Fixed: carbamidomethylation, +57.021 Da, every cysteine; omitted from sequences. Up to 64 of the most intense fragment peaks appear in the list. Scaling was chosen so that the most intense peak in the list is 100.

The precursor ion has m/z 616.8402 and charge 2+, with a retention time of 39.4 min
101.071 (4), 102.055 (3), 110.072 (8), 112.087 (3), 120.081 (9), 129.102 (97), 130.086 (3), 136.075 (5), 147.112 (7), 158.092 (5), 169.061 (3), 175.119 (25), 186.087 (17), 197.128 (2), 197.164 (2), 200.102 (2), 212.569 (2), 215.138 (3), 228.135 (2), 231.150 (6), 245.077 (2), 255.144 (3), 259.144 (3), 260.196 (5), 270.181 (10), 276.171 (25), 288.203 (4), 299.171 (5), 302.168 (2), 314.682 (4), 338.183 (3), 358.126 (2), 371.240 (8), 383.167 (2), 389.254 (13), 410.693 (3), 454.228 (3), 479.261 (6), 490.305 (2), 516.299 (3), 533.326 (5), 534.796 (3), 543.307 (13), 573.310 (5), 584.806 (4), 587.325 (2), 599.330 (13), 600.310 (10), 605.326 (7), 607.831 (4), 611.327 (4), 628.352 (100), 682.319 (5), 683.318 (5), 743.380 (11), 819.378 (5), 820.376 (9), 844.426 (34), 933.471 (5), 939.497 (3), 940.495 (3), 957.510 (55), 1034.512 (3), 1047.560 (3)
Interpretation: FKLTDPNNKR
Confidence: secure, 99%
Molecular formula: C54H89N17O16
Bonds covered: 6 of 9
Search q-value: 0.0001
From protein: Sucrase-isomaltase, intestinal (Sis, F8VQM5)
Position in protein: 150-159
Organism: Mus musculus
Neutral mass: 1231.666 Da
Fragment assignments: 112.087 = imm R-17, 120.081 = imm F, 158.092 = y1-17, 175.119 = y1, 197.128 = LT-18 internal, 215.138 = LT internal, 259.144 = b2-17, 276.171 = b2, 314.682 = y5^2, 371.240 = b3-18, 389.254 = b3, 479.261 = y8^2, 490.305 = b4, 534.796 = y9-17^2, 543.307 = y9^2, 587.325 = b5-18, 605.326 = b5, 607.831 = prec-18^2, 611.327 = y5-17, 628.352 = y5, 743.380 = y6, 844.426 = y7, 939.497 = y8-18, 957.510 = y8

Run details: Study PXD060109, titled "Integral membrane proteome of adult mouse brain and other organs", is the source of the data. The sample derives from Mus musculus. The protease here was trypsin.